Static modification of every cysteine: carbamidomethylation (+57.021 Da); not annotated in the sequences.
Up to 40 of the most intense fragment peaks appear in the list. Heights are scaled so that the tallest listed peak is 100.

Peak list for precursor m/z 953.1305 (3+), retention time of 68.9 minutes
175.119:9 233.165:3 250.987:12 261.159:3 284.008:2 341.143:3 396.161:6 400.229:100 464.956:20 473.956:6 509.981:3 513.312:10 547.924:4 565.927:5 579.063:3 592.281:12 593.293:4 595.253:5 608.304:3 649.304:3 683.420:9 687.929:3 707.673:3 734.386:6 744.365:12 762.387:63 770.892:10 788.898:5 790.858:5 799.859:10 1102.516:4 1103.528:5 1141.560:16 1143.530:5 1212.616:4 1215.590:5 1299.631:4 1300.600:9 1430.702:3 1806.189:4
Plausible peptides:
1) HGSNPVGLPENLTNGASAGNGDDGLIPQR, probability 0.99
Mods: none | Chemical formula: C118H189N39O44 | Mass error: -1.9 ppm | Explained intensity: 65% | Precursor neutral mass: 2856.370 Da | Order taken from the database: H1-N4, P5-V6, P9-N11, T13-N14, S17-A18, G19-D23, G24-L25, P27-Q28
Assignments: 400.23 y3, 762.39 b8, 1141.56 y11, 744.37 b15++, 592.28 b6, 513.31 y4, 683.42 y6, 175.12 y1, 396.16 b4, 1103.53 b11 isotope, 1299.63 y13, 1102.52 b11, 341.14 internal-PEN, 1430.70 b14, 649.30 b7, 608.30 b12++

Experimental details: organism=Homo sapiens. Proteolysis was carried out with trypsin. Fragmentation: HCD.